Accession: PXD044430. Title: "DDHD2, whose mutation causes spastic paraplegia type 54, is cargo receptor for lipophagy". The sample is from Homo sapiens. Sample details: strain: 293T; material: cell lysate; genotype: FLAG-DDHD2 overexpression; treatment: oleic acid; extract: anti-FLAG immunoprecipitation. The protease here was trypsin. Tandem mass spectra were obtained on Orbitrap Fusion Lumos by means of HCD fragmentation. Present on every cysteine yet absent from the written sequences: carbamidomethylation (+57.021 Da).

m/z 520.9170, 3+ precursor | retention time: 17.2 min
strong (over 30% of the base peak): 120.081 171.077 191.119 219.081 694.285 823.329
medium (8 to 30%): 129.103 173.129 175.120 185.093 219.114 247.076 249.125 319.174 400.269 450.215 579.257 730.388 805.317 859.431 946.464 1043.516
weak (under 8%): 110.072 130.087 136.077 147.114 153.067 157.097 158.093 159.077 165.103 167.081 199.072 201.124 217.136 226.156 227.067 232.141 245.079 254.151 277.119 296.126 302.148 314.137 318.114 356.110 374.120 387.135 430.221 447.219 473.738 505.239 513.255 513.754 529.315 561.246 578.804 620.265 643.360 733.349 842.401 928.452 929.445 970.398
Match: DMASLPSESNEPKR, probability 99%
Modifications: none
Formula: C63H105N19O25S
Calculated monoisotopic mass: 1559.7250 Da
Precursor error: +2.7 ppm
Bonds covered: 11 of 13
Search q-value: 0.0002
From protein: SEC23-interacting protein (SEC23IP, Q9Y6Y8)
Species: Homo sapiens
Neutral mass: 1559.729 Da
Residues the ladder does not order: D1-M2, P12-K13
Assignments: {"158.093": "y1-NH3", "175.120": "y1", "219.081": "a2", "247.076": "b2", "296.126": "internal PSE-H2O", "314.137": "internal PSE", "318.114": "b3", "387.135": "b4-H2O", "400.269": "y3", "430.221": "y7++", "473.738": "y8++", "513.255": "y9-H2O++", "513.754": "y9-NH3++", "529.315": "y4", "578.804": "y10++", "643.360": "y5", "730.388": "y6", "842.401": "y7-NH3", "859.431": "y7", "928.452": "y8-H2O", "929.445": "y8-NH3", "946.464": "y8", "1043.516": "y9"}
Probably mixed in: AFEDEMSGR [z=2] - b2 219.114, y2 232.141, y3 319.174, y4 450.215, y5 579.257, y6 694.285, y7 823.329, y8 970.398